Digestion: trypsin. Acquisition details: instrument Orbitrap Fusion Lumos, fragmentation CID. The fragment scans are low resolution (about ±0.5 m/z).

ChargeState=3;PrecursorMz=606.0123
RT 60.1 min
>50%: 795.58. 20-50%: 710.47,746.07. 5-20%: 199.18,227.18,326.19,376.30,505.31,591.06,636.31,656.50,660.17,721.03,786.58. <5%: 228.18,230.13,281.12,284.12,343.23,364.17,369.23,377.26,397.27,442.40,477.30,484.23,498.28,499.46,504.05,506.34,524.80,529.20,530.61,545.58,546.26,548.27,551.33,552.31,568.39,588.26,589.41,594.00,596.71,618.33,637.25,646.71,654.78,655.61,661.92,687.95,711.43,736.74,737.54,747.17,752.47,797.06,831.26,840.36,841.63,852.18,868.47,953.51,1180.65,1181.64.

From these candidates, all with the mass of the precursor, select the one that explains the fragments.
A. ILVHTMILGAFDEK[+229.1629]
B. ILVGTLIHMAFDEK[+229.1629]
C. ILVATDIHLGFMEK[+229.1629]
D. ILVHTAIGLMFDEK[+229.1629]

Choice C, ILVATDIHLGFMEK[+229.1629].

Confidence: 99%
Peak labels:
199.18  a2
227.18  b2
326.19  b3
376.30  y1
377.26  y1 isotope
397.27  b4
505.31  y2
506.34  y2 isotope
530.61  y12+++
591.06  b11++
618.33  y3-H2O
636.31  y3
637.25  y3 isotope
656.50  b12++
660.17  y9++
710.47  y10++
721.03  b13++
746.07  y11++
786.58  y12-H2O++
795.58  y12++
840.36  y5
852.18  y13++